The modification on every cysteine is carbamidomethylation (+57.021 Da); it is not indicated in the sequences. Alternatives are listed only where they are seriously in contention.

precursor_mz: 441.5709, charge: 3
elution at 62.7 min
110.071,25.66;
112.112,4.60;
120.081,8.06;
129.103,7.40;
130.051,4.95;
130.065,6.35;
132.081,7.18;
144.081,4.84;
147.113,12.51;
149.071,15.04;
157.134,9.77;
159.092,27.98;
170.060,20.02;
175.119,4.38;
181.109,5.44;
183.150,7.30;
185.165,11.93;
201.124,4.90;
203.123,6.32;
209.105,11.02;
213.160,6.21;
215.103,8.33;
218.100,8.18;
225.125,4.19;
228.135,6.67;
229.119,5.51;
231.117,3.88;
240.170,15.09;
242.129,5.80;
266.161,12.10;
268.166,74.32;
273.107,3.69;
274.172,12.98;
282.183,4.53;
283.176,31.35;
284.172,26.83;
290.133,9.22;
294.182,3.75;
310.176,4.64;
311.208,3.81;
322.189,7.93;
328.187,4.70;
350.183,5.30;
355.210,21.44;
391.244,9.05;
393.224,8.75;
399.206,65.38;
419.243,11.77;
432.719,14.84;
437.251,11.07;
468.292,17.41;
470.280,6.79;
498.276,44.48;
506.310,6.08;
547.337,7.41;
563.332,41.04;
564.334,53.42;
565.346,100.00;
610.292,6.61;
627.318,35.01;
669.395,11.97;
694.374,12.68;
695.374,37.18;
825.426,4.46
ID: (+26.02)-LQMVEMPLAHK (90%)
Precursor mass error: +1.7 ppm
Backbone bonds with an ion: 9 of 10
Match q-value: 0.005
Species: Mus musculus
Observed mass: 1321.691 Da
Fragment assignments: imm H = 110.071 | a1 = 112.112 | y1-H2O = 129.103 | y1 = 147.113 | int(AH-CO) = 181.109 | int(VE-CO) = 201.124 | int(MV-CO) = 203.123 | int(AH) = 209.105 | int(VE) = 229.119 | int(MV) = 231.117 | a2 = 240.170 | y2-H2O = 266.161 | b2 = 268.166 | int(PLA) = 282.183 | y5++ = 283.176 | y2 = 284.172 | int(LAH) = 322.189 | y3 = 355.210 | b3 = 399.206 | int(PLAH) = 419.243 | y4 = 468.292 | a4 = 470.280 | b4 = 498.276 | y5 = 565.346 | b5-NH3 = 610.292 | b5 = 627.318 | y7 = 825.426

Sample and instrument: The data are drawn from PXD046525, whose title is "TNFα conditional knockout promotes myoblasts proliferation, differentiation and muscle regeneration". This sample is of Mus musculus origin. Experimental condition: material: primary myoblasts; genotype: floxed control (Tnf flox); time: 2 days differentiation; extract: nuclear protein fraction. The proteins had been digested by trypsin. Mass spectrometer Orbitrap Exploris 480, fragmentation HCD.